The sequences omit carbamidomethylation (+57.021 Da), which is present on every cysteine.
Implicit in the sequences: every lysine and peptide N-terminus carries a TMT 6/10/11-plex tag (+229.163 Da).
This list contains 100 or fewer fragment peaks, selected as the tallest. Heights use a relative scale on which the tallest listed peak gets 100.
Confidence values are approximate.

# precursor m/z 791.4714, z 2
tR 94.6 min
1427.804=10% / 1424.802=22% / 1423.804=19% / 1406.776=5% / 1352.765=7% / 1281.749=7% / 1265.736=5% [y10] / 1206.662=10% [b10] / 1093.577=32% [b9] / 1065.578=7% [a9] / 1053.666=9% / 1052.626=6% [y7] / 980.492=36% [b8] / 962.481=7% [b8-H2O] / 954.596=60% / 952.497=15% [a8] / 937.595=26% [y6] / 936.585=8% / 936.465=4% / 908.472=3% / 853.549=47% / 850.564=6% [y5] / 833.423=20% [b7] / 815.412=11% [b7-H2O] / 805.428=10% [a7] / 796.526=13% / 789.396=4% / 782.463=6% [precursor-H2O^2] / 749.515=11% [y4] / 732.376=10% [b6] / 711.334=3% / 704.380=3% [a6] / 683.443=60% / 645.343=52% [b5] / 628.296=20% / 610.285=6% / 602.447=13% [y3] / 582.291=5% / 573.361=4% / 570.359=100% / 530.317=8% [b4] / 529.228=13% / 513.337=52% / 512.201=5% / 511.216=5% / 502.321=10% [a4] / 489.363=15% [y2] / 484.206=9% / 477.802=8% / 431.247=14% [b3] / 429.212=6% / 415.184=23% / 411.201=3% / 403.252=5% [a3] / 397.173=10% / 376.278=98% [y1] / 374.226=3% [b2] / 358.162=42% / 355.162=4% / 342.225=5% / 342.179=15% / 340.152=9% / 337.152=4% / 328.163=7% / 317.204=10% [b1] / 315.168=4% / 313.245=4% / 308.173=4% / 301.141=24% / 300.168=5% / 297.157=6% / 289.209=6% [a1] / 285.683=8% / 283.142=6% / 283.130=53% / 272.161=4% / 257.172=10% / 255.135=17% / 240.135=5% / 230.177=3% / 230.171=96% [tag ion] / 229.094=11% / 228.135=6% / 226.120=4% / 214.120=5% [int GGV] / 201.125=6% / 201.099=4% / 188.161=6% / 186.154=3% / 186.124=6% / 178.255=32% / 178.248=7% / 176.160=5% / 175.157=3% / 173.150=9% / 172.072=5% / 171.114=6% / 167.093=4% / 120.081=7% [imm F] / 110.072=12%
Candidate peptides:
1. SGGVDSTFLLK (very high)
Modified residues: only the fixed ones | Calculated mass: 1580.9180 Da | Error: +6.5 ppm | Backbone bonds with an ion: 10 of 10 | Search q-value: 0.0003 | Species: Desulfitobacterium hafniense | Neutral mass: 1580.928 Da

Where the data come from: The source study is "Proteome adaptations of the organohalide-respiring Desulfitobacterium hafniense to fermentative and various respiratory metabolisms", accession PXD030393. The sample was sourced from Desulfitobacterium hafniense DCB-2. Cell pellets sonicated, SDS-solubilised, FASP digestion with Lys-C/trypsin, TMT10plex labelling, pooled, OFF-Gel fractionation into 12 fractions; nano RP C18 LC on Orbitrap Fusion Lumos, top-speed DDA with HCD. Sample conditions: strain: DCB-2; material: cells; extract: OFF-Gel peptide fraction; fraction: 05. Proteins were digested with trypsin. For these measurements the instrument was Orbitrap Fusion Lumos and fragmentation was done by HCD.